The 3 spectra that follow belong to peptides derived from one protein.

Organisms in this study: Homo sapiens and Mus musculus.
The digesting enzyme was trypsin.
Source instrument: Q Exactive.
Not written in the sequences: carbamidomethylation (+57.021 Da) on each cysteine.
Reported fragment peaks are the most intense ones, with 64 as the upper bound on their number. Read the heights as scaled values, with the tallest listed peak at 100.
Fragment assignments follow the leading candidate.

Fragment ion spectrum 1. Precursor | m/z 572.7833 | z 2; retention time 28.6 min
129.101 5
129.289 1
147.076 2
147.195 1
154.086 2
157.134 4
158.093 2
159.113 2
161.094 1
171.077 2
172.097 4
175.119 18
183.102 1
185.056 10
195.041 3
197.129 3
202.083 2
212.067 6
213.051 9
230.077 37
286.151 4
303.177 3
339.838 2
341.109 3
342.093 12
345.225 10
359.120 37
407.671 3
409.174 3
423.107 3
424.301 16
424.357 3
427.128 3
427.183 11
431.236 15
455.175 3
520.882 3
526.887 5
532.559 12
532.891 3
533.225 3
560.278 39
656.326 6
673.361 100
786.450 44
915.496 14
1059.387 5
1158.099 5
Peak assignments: 175.119: y1 +R, 303.177: y2 +Q, 431.236: y3 +Q, 560.278: y4 +E, 673.361: y5 +I, 786.450: y6 +I, 915.496: y7 +E, 230.077: b2 +DN, 359.120: b3 +E, 158.093: y1-NH3, 286.151: y2-NH3, 212.067: b2-H2O, 213.051: b2-NH3, 341.109: b3-H2O, 342.093: b3-NH3, 455.175: b4-NH3, 202.083: a2
Possible sequences:
* DNEIIEQQR: very strong

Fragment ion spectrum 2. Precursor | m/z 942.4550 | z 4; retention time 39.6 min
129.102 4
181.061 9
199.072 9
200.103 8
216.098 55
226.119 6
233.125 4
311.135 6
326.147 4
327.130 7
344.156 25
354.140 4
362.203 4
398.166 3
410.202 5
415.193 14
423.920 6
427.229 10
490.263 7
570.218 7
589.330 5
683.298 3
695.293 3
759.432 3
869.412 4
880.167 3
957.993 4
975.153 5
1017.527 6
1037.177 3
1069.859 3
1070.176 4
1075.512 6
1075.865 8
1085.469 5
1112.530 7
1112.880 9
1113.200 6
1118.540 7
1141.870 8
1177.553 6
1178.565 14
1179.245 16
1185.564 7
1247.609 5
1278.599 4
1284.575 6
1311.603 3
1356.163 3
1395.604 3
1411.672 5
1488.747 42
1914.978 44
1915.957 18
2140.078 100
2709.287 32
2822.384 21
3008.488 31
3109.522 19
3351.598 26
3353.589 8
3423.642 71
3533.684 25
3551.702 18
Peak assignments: 362.203: y3 +NTK, 490.263: y4 +Q, 589.330: y5 +V, 759.432: y7 +GI, 1017.527: y11, 1177.553: y12 +C, 1278.599: y13 +T, 1488.747: y15 +PL, 1914.978: y19, 957.993: y19 2+, 2140.078: y21 +PQ, 2709.287: y26, 2822.384: y27 +I, 3008.488: y29 +SV, 3109.522: y30 +T, 1037.177: y30 3+, 1075.512: y31 3+ +D, 3423.642: y33 +AQ, 3551.702: y34 +Q, 216.098: b2 +SQ, 344.156: b3 +Q, 415.193: b4 +A, 129.102: y1-H2O, 3533.684: y34-H2O, 199.072: b2-NH3, 326.147: b3-H2O, 327.130: b3-NH3, 398.166: b4-NH3, 200.103: internal-QA, 226.119: internal-PQ, 354.140: internal-SEH, 410.202: internal-PQPS, 427.229: internal-PSNK
Possible sequences:
* SQQAQDTSVISEHTDPQPSNKPLTCGGGSGIVQNTK: very strong

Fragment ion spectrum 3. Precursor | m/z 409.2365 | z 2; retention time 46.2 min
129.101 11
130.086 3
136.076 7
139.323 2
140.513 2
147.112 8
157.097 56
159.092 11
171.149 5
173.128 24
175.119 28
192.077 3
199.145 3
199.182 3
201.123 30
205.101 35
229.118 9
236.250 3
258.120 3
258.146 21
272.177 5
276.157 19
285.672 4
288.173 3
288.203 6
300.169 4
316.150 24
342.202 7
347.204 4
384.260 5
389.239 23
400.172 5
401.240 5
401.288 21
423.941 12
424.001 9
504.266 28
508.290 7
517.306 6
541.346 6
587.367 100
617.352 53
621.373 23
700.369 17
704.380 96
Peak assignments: 147.112: y1 +K, 276.157: y2 +E, 389.239: y3 +L, 504.266: y4 +D, 617.352: y5 +L, 704.380: y6 +S, 201.123: b2 +LS, 129.101: y1-H2O, 130.086: y1-NH3, 258.146: y2-H2O, 300.169: y5-H2O 2+, 173.128: a2, 229.118: internal-LD, 316.150: internal-SLD, 342.202: internal-LDL
Possible sequences:
* LSLDLEK: very strong

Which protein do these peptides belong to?
Centromere-associated protein E (CENPE, Q02224, Homo sapiens).